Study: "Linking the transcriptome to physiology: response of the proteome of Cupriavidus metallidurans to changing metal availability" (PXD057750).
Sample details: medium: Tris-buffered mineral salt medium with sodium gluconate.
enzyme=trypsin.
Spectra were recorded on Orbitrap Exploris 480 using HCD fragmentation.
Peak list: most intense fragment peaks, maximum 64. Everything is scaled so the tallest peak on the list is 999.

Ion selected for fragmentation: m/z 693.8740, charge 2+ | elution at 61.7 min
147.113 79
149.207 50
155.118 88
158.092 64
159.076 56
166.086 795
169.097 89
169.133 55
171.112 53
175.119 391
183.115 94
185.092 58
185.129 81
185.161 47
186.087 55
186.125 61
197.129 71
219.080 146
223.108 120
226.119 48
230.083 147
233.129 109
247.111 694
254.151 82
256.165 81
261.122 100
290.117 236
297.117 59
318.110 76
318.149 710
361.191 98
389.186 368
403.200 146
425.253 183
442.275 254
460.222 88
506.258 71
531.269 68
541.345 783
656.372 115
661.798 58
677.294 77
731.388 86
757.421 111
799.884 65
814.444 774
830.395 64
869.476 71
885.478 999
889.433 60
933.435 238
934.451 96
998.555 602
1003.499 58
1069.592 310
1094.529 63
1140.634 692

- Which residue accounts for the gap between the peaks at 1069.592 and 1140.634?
  Observed 71.042, residue mass 71.037, matched to alanine (A).

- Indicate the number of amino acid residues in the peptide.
  Residue count: 14.

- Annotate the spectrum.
  y1: 175.119
y4: 442.275
y5: 541.345
y6: 656.372
y7: 757.421
y8: 814.444
y9: 885.478
y10: 998.555
y11: 1069.592
y12: 1140.634
b2: 247.111
b3: 318.149
b4: 389.186
y1-NH3: 158.092
y4-NH3: 425.253
b2-CH4SO: 183.115
b3-CH4SO: 254.151
a4: 361.191
internal GT: 159.076
internal VP-CO: 169.133
internal VA: 171.112
internal AL: 185.129
internal VP: 197.129
internal M[+15.9949]A: 219.080
internal AAL: 256.165
internal M[+15.9949]AA: 290.117
internal M[+15.9949]AAL: 403.200

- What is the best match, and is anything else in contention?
  * VM[+15.9949]AALAGTDVPVAR, probability 0.99

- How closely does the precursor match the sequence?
  The m/z calculates to 693.8741, so the error is -0.2 ppm.